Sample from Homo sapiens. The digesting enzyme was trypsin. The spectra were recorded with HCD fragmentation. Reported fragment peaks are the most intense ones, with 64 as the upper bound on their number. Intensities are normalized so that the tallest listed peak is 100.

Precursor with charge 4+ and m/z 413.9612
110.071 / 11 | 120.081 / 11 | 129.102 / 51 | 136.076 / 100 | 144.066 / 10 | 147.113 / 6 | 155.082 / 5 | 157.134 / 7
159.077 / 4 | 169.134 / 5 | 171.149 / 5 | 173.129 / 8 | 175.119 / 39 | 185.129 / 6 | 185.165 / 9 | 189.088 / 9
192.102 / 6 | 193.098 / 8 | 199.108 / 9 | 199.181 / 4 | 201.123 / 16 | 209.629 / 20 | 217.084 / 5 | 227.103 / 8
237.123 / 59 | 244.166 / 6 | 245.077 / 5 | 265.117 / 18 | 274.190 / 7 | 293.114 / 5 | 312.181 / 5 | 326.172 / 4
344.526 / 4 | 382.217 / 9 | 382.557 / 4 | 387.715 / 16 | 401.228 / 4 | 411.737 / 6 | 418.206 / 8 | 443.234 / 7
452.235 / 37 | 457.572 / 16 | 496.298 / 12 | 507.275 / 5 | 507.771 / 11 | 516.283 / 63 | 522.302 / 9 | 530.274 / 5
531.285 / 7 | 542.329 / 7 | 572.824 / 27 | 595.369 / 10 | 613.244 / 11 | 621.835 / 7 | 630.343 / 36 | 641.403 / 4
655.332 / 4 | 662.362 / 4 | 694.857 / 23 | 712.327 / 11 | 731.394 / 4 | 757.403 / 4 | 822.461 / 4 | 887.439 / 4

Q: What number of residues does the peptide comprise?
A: 13 amino acid residues.

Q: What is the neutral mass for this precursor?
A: 1651.816 Da = 4 × (m/z − 1.00728).

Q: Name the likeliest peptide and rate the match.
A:
- TYEDIKENLESRR (prob. 99%)

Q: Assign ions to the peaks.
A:
136.08  Y immonium
175.12  y1
189.09  internal-ES-CO
209.63  y3 2+
217.08  internal-ES
237.12  a2
245.08  internal-ED
265.12  b2
293.11  internal-YE
344.53  y8 3+
382.22  y9 3+
387.72  y6 2+
401.23  y3-NH3
443.23  y7-H2O 2+
452.24  y7 2+
507.28  y8-H2O 2+
507.77  y8-NH3 2+
516.28  y8 2+
530.27  y4-NH3
572.82  y9 2+
630.34  y10 2+
694.86  y11 2+

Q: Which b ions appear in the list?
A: b2.

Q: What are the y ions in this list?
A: y1, y3, y6, y7, y8, y9, y10 and y11.